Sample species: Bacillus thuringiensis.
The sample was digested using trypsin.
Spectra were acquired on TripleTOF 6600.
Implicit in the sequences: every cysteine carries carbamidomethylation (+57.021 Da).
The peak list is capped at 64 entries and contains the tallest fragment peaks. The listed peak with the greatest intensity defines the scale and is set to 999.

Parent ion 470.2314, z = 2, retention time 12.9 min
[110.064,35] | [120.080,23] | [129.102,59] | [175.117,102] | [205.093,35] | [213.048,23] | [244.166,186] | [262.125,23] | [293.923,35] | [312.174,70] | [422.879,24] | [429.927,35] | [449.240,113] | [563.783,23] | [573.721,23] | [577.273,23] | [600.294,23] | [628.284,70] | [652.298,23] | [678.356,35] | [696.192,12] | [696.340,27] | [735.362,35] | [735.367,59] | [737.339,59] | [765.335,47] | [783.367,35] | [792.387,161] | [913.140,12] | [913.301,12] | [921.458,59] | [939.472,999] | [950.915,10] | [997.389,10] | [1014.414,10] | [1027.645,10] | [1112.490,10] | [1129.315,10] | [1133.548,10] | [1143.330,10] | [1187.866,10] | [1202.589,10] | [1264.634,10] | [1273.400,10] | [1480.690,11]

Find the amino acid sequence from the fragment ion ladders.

The precursor's neutral mass is 938.448 Da, given m/z 470.2314 and charge 2+.

y ions, from the C-terminus, starting at water plus a proton (19.018):
y1 175.117: +156.099 = R
y2 312.174: +137.057 = H
y3 449.240: +137.066 = H
y5 678.356: +229.116 = a gap that could be Q + T
y6 735.367: +57.011 = G
y7 792.387: +57.020 = G
Delta (MH+ - last y): 147.07 = F

b series read N-terminus first; origin at a proton (1.007):
b? 628.284: +627.277 = residues not identified by this step
b? 765.335: +137.051 = H
Last b ion to MH+ minus water: 156.11 = R

Result: FGG[229.116]HHR, incomplete where a mass is shown.

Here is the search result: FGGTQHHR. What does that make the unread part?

229.116 = TQ (calculated 229.106)
Whole peptide: calculated 938.447 Da, measured 938.448.

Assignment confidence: 0.99
Identified fragments:
imm. F 120.080
y1 175.117
y2 312.174
y3 449.240
a6 600.294
b6 628.284
y5 678.356
y6 735.367
b7 765.335
y7 792.387